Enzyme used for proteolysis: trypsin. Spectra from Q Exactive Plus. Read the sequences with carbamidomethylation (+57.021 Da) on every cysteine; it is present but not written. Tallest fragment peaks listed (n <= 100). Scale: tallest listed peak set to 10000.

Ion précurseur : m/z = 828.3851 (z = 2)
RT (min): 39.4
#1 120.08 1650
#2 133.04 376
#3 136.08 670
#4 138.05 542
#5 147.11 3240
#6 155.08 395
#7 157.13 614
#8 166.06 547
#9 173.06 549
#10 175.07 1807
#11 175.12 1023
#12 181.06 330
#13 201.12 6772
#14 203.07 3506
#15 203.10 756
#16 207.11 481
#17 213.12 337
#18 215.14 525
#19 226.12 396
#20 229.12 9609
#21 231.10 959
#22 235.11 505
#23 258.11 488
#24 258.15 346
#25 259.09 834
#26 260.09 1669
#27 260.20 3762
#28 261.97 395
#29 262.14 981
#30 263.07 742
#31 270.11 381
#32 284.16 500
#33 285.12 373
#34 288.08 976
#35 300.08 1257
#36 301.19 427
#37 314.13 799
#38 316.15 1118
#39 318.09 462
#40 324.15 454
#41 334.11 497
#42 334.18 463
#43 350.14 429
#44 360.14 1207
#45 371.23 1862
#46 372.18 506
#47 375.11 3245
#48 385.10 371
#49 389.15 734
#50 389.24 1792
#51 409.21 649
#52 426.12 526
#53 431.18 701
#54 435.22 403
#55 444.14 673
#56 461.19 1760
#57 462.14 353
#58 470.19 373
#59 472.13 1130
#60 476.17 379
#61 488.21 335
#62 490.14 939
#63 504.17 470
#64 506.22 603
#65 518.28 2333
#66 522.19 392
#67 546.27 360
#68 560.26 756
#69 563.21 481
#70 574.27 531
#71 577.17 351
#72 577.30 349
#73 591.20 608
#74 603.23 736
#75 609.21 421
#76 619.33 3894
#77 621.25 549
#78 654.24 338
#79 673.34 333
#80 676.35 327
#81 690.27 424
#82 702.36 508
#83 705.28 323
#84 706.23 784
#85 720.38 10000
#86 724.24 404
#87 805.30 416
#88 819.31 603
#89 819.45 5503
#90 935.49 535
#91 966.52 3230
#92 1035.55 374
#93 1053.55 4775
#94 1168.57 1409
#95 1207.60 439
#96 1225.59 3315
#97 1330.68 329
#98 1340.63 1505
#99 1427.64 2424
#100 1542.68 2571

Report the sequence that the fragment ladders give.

Precursor m/z 828.3851, charge 2+, neutral mass 1654.756 Da.

Stepping through the y ions from the C-terminus, beginning from water plus a proton (19.018):
y1 147.11: +128.09 = K
y2 260.20: +113.09 = L/I
y3 389.24: +129.04 = E
y4 518.28: +129.04 = E
y5 619.33: +101.05 = T
y6 720.38: +101.05 = T
y7 819.45: +99.07 = V
y8 966.52: +147.07 = F
y9 1053.55: +87.03 = S
y10 1168.57: +115.02 = D
y11 1225.59: +57.02 = G
y12 1340.63: +115.04 = D
y14 1542.68: +202.05 = possibly D + S (order not shown)
From: last y ion; to: whole peptide (MH+); difference: 113.08 = L/I

Series: b; read from: N-terminus; start: a proton (1.007):
b2 229.12: +228.11 = possibly D + L/I, or E + V, or M + P (order not shown)
b3 316.15: +87.03 = S
b4 431.18: +115.03 = D
b6 603.23: +172.05 = possibly D + G (order not shown)

b 229.12 plus y 1542.68 differs from the neutral mass plus two protons by 115.03 = D

Peptide: IDSDGDSFVTTEELK | calculated mass: 1654.757 Da. The steps do not tell L from I, so the letters chosen there are not shown by the ladders.

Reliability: 99%
Peaks accounted for:
ion	m/z
y1	147.11
y2	260.20
y3	389.24
y4	518.28
y5	619.33
y6	720.38
y7	819.45
y8	966.52
y9	1053.55
y10	1168.57
y11	1225.59
y12	1340.63
y13	1427.64
y14	1542.68
b2	229.12
b3	316.15
b4	431.18
b6	603.23
y3-H2O	371.23
y6-H2O	702.36
b5-H2O	470.19
b8-H2O	819.31
a2	201.12
int DG	173.06
int DS-CO	175.07
int DS	203.07
int TT	203.10
int SF-CO	207.11
int TE	231.10
int SF	235.11
int EE	259.09
int SDG	260.09
int DGD	288.08
int DSD-H2O	300.08
int DSD	318.09
int SFV	334.18
int DSF	350.14
int TEE	360.14
int EEL	372.18
int DSDG	375.11
int SFVT	435.22
int TTEE	461.19
immonium F	120.08